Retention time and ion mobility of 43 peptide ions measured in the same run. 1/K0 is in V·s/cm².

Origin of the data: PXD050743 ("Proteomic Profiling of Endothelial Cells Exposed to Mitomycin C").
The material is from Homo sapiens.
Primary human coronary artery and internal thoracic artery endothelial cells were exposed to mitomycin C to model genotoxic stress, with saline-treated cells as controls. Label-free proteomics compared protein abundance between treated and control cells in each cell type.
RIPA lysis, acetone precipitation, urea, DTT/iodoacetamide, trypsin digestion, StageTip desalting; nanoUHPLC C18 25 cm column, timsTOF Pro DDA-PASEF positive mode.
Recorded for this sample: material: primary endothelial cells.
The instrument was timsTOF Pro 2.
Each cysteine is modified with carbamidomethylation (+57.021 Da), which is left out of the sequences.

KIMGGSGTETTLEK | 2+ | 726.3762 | 11.5 min | 0.999
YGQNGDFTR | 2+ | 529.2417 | 9.5 min | 0.859
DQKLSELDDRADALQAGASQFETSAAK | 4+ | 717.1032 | 35.4 min | 0.977
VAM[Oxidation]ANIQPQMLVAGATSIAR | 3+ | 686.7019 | 49.4 min | 0.983
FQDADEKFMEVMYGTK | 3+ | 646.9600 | 39.9 min | 0.880
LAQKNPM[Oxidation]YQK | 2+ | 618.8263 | 6.3 min | 0.933
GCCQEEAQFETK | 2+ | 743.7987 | 10.8 min | 0.975
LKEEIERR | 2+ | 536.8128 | 6.7 min | 0.884
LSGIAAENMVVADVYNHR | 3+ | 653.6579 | 41.4 min | 0.917
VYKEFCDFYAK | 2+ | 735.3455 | 25.2 min | 1.023
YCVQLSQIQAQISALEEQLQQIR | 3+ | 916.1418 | 62.8 min | 1.115
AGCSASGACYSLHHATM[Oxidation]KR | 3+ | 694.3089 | 7.7 min | 0.936
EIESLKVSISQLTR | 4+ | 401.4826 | 28.0 min | 0.742
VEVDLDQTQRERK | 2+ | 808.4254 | 25.9 min | 1.067
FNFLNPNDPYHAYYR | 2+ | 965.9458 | 40.3 min | 1.141
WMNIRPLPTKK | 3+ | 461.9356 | 22.0 min | 0.711
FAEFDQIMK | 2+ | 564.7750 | 36.9 min | 0.865
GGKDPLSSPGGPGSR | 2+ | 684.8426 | 9.8 min | 0.941
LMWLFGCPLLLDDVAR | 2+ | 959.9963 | 63.5 min | 1.153
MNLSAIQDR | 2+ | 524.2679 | 20.5 min | 0.857
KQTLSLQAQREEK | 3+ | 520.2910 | 8.7 min | 0.837
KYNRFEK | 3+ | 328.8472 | 5.7 min | 0.653
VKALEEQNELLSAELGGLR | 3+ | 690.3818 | 44.5 min | 0.961
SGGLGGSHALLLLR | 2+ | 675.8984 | 36.0 min | 1.027
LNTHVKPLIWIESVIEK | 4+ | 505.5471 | 55.7 min | 0.803
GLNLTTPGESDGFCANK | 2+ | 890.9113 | 30.0 min | 1.073
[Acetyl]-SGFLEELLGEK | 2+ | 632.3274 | 63.5 min | 0.904
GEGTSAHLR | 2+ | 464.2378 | 6.0 min | 0.822
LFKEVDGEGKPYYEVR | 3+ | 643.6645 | 21.8 min | 0.871
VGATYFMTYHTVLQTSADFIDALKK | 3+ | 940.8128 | 60.9 min | 1.139
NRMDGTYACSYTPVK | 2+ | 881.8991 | 16.3 min | 1.065
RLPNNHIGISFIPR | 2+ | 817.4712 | 31.7 min | 1.068
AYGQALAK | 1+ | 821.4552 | 7.2 min | 1.036
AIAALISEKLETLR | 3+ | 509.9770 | 48.1 min | 0.786
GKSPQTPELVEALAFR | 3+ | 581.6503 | 45.0 min | 0.821
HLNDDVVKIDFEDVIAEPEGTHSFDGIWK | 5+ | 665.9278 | 55.6 min | 0.946
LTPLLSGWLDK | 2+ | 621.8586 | 54.7 min | 0.915
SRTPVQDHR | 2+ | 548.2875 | 5.3 min | 0.856
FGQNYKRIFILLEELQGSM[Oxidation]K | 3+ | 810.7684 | 62.9 min | 1.069
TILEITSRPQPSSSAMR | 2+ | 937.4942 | 25.6 min | 1.149
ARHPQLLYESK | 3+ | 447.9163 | 10.9 min | 0.808
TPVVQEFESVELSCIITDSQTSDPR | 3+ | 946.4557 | 57.1 min | 1.145
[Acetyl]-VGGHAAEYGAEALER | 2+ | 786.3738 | 26.2 min | 1.025